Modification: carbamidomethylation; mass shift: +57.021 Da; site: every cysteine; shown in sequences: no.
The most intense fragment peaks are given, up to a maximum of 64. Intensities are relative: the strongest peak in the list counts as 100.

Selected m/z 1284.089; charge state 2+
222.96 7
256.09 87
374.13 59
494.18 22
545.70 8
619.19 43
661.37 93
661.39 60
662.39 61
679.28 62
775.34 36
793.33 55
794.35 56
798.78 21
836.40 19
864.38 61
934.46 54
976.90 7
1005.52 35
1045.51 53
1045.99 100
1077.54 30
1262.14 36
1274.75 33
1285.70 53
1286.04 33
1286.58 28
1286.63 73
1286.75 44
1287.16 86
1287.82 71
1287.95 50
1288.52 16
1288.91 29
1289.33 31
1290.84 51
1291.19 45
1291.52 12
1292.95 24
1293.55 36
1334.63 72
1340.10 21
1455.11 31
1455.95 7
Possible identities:
1. YSNDGAALAELEEQAASADKPNFR (0.60)
Interpreted peaks:
ion	m/z
y5	661.37
b7	679.28
b8-NH3	775.34
y8	934.46
y9	1005.52

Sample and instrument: Recorded for this sample: organism: Macaca fascicularis; material: sperm. Digestion protease: trypsin. MS used: timsTOF Pro.